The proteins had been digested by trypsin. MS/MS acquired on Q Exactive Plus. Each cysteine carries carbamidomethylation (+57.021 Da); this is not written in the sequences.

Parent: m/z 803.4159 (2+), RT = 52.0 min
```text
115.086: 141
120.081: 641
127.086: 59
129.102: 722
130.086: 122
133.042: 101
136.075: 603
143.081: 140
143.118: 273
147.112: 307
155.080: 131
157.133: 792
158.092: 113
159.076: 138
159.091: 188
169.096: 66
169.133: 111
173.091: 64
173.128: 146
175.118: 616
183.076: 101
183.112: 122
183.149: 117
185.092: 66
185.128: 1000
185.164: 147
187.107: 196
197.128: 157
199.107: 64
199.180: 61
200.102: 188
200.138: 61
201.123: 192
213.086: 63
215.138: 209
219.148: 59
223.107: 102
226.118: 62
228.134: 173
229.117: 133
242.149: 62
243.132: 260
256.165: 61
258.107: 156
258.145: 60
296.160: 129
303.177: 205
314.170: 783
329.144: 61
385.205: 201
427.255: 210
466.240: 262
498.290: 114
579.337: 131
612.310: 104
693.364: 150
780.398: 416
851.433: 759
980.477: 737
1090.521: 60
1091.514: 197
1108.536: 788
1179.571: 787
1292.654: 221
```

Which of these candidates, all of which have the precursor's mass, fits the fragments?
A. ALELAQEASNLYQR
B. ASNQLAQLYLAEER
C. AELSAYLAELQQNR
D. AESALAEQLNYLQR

A

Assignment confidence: 0.99
Fragment annotation:
175.118 → y1
303.177 → y2
466.240 → y3
693.364 → y5
780.398 → y6
851.433 → y7
980.477 → y8
1108.536 → y9
1179.571 → y10
1292.654 → y11
185.128 → b2
314.170 → b3
427.255 → b4
498.290 → b5
158.092 → y1-NH3
1090.521 → y9-H2O
1091.514 → y9-NH3
296.160 → b3-H2O
157.133 → a2
159.076 → internal AS
200.102 → internal AQ
200.138 → internal NL-CO
215.138 → internal LE-CO
228.134 → internal NL
243.132 → internal LE
258.107 → internal QE
329.144 → internal AQE
136.075 → imm(Y)